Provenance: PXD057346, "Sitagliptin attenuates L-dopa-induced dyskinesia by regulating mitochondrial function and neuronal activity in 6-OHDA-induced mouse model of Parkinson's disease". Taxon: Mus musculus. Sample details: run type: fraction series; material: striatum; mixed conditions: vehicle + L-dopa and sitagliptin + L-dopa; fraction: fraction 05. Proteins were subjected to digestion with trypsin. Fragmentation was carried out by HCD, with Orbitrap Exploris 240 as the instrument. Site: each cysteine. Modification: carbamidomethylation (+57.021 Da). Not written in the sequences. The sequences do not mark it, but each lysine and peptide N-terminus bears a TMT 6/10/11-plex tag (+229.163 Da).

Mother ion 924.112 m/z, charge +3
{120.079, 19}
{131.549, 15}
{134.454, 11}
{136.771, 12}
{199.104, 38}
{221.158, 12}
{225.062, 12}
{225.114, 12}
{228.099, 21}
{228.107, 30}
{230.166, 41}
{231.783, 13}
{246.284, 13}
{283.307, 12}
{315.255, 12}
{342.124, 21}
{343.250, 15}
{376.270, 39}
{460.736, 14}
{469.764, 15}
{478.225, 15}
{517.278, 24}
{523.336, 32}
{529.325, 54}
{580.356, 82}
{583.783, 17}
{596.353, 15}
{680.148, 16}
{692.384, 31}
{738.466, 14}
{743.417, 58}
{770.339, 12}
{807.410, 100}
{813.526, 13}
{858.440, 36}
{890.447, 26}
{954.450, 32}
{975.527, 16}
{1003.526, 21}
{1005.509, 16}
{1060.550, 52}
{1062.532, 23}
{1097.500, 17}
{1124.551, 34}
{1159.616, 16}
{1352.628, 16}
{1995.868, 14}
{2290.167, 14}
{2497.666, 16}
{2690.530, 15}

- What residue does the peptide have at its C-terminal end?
  It is lysine (K).

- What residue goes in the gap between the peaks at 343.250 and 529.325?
  Gap of 186.075 observed, consistent with residue mass 186.079 for tryptophan (W).

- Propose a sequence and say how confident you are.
  LWYDM[Oxidation]LGVPEDGSGFDYGFK [0.99]

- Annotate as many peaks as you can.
  120.079: imm. F
230.166: intact tag
315.255: a1
342.124: int(PED)
343.250: b1
376.270: y1
523.336: y2
529.325: b2
580.356: y3
692.384: b3
743.417: y4
807.410: b4
858.440: y5
890.447: b5-CH4SO
954.450: b5
1003.526: b6-CH4SO
1005.509: y6
1060.550: b7-CH4SO
1062.532: y7
1124.551: b7
1159.616: b8-CH4SO

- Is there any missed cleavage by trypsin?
  None present.

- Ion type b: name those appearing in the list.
  b1, b2, b3, b4, b5 and b7.